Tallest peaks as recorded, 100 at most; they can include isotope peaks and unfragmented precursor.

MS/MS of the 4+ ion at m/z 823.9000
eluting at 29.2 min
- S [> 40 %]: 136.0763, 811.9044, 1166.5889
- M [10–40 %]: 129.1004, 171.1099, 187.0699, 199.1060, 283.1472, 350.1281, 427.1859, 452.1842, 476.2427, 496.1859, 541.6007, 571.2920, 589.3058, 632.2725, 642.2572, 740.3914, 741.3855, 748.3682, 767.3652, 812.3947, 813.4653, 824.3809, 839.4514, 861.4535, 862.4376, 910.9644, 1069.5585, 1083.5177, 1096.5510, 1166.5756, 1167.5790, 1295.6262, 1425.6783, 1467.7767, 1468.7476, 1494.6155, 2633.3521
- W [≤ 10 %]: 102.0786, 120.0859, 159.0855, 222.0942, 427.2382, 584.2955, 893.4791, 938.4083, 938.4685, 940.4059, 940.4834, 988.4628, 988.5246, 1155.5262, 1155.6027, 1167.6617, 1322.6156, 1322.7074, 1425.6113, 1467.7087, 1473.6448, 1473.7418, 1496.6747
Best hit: EGYYFGSLALKNEPTPTEEPTEVEHLWR
Chance of being right: 90%
Other candidates: nothing close
Modifications: none
Chemical formula: C150H218N36O48
Theoretical neutral mass: 3291.5724 Da
Mass error: -0.5 ppm
Explained intensity: 47%
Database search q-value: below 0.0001
Order taken from the database: E1-G2, Y4-F5, G6-A9, K11-E13, P16-E18, T21-E22, E24-R28
Assigned peaks: 136.0763 Imm-Y, 187.0699 b2, 350.1281 b3, 476.2427 y7-NH3^2+, 541.6007 y13^3+, 642.2572 b5-H2O, 740.3914 y5, 811.9044 y13^2+, 839.4514 y6, 862.4376 y14^2+, 910.9644 y15^2+, 988.4628 b9, 1069.5585 y8, 1083.5177 b10-H2O, 1096.5510 y18^2+, 1166.5889 y9, 1295.6262 y10, 2633.3521 y23

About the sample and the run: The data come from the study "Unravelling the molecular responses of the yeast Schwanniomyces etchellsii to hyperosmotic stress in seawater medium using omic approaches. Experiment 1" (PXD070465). Recorded for this sample: organism: Schwanniomyces etchellsii; strain: CECT 11406; material: yeast cells. Digest: trypsin. MS used: TripleTOF 6600+.